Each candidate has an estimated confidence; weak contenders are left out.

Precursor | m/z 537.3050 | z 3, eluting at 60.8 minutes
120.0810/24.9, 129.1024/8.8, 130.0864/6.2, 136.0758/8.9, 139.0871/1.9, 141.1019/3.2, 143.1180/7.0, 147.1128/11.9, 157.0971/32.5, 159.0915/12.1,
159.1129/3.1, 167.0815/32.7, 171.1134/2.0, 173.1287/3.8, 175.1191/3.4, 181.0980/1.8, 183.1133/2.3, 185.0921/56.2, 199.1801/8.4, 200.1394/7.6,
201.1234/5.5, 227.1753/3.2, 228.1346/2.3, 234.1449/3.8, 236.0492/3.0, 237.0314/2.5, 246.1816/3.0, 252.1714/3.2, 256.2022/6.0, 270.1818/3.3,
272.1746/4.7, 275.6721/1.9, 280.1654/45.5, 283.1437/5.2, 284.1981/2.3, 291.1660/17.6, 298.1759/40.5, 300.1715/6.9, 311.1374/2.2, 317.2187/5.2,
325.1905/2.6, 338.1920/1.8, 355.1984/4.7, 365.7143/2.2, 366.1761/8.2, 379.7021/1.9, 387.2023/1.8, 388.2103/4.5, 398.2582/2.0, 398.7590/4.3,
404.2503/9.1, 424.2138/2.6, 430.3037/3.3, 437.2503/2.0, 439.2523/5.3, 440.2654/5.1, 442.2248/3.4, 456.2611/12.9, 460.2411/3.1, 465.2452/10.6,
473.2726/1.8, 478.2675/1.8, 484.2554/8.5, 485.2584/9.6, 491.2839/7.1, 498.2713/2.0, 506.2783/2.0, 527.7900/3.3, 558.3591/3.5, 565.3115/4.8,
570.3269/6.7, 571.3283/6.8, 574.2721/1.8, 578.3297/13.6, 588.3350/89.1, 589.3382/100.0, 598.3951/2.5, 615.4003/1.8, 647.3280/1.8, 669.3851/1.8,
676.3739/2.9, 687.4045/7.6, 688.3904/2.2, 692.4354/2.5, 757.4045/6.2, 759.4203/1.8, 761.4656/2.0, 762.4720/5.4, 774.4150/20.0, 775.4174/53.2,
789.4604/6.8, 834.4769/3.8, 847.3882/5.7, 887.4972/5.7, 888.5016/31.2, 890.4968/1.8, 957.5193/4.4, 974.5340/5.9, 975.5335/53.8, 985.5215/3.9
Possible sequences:
1. DLHVLPTFEQIAVK [good, 90%]
Formula: C75H120N18O21; Bonds covered: 11 of 13; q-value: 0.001; Protein's organism: Psylliodes chrysocephalus; Neutral mass: 1608.893 Da; Residues the ladder does not order: D1-H3
Peak annotations:
  147.1128 y1
  246.1816 y2
  317.2187 y3
  159.1129 y3^2+
  430.3037 y4
  558.3591 y5
  687.4045 y6
  834.4769 y7
  366.1761 b3
  465.2452 b4
  578.3297 b5
  338.1920 b6^2+
  129.1024 y1-H2O
  130.0864 y1-NH3
  201.1234 a2
  437.2503 a4
  120.0810 imm. F

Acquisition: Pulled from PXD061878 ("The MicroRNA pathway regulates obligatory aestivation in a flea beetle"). The analysed material came from Psylliodes chrysocephalus. Experimental condition: material: whole body, adult females (pool of 4). Digestion protease: trypsin. Instrument: Q Exactive (fragmentation by HCD).